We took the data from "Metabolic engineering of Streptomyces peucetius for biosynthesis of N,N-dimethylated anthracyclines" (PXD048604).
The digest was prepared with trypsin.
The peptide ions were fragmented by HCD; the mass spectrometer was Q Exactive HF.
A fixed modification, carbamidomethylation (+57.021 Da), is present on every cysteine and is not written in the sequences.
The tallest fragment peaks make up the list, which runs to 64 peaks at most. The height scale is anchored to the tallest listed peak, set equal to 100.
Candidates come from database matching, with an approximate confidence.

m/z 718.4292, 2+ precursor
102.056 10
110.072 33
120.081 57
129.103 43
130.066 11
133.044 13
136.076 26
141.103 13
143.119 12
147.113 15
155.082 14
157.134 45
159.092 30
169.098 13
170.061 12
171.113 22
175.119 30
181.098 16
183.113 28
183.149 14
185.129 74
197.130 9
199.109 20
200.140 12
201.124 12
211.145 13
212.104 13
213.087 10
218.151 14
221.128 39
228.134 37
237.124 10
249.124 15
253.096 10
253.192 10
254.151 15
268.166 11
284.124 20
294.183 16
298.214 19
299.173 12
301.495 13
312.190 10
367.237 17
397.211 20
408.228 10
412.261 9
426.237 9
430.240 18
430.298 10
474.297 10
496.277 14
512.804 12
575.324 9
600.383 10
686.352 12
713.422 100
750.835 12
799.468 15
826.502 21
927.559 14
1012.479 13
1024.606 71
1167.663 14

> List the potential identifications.
LALNPTLPADLVAK
Certainty: 99%

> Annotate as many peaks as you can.
- y7, 713.422
- b2, 185.129
- y10, 1024.606
- a2, 157.134
- y1-H2O, 129.103
- y8, 826.502
- internal-PAD, 284.124
- internal-LPAD, 397.211
- b3, 298.214
- y1, 147.113
- internal-PADLV, 496.277
- y2, 218.151
- y9, 927.559
- y2-H2O, 200.140
- internal-ALN, 299.173
- y10^2+, 512.804
- y2-NH3, 201.124
- y4, 430.298
- b4, 412.261
- internal-LNPT, 426.237

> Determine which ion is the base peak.
The annotation at m/z 713.422 is y7, which stands for the last 7 residues (PADLVAK), charge 1+.